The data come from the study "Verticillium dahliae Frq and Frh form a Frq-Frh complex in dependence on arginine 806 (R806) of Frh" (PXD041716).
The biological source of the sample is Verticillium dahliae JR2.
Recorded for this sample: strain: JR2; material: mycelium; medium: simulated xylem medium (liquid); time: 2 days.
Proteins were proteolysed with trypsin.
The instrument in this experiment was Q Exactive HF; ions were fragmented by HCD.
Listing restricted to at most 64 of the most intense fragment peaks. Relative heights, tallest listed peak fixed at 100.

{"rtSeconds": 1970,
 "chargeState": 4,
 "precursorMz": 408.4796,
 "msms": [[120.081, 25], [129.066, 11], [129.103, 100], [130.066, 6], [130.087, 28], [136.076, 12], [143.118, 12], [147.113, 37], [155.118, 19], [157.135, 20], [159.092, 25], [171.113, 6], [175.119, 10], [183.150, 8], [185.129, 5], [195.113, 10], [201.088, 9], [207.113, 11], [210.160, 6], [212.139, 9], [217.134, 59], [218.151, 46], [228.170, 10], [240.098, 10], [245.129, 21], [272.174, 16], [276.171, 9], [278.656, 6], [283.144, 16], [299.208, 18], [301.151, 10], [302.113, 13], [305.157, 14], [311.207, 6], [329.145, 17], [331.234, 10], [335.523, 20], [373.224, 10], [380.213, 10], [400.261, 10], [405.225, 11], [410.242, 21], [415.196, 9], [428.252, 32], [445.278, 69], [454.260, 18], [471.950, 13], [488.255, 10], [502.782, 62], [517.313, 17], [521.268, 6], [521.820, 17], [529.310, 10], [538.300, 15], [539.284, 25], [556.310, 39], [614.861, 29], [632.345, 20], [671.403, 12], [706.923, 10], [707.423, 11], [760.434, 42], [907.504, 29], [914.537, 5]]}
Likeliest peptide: KVAEQAPFKDWIAK
Estimated confidence: near certain, 99%
Formula: C77H119N19O20
Error: +0.9 ppm
Explained intensity: 68%
Measured neutral mass: 1629.889 Da
Identified fragments:
129.103 y1-H2O
502.782 y8++
217.134 internal PF-CO
218.151 y2
760.434 y6
556.310 b5
147.113 y1
428.252 b4
907.504 y7
130.087 y1-NH3
120.081 immonium F
539.284 b5-NH3
159.092 immonium W
410.242 b4-H2O
245.129 internal PF
632.345 y5
335.523 y8+++
157.135 internal IA-CO
454.260 y7++
299.208 b3
329.145 internal AEQ
517.313 y4
538.300 y9++
302.113 internal DW
143.118 internal VA-CO
373.224 internal PFK
331.234 y3
228.170 b2
276.171 internal FK
415.196 internal DWI
201.088 internal AE
278.656 b5++
171.113 internal VA
210.160 b2-H2O
185.129 internal IA